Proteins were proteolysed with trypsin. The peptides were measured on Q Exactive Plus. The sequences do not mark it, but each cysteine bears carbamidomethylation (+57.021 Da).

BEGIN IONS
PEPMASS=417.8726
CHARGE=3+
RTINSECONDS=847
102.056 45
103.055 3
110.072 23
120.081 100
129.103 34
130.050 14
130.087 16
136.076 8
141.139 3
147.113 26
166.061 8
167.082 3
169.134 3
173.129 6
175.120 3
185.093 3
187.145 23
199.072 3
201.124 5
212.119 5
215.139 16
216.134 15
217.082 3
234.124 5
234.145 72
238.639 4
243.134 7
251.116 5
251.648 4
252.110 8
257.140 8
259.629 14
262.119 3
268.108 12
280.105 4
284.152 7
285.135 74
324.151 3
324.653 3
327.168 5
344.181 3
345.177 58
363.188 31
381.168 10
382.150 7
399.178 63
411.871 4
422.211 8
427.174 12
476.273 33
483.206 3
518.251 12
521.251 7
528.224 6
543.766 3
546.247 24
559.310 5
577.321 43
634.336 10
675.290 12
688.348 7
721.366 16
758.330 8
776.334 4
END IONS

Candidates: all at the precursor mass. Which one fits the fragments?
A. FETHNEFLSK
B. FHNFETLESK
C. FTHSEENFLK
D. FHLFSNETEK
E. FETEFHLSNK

FHNFETLESK, choice B.

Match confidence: secure, 99%
Fragment ions:
mz,ion
147.113,y1
234.145,y2
363.188,y3
476.273,y4
238.639,y4^2
577.321,y5
285.135,b2
399.178,b3
546.247,b4
675.290,b5
776.334,b6
129.103,y1-H2O
130.087,y1-NH3
216.134,y2-H2O
345.177,y3-H2O
559.310,y5-H2O
688.348,y6-H2O
543.766,y9-H2O^2
381.168,b3-H2O
382.150,b3-NH3
758.330,b6-H2O
257.140,a2
518.251,a4
411.871,parent-H2O^3
187.145,internal TL-CO
199.072,internal ES-H2O
215.139,internal TL
217.082,internal ES
234.124,internal NF-CO
243.134,internal LE
252.110,internal HN
262.119,internal NF
344.181,internal ETL
528.224,internal HNFE
102.056,Imm-E
110.072,Imm-H
120.081,Imm-F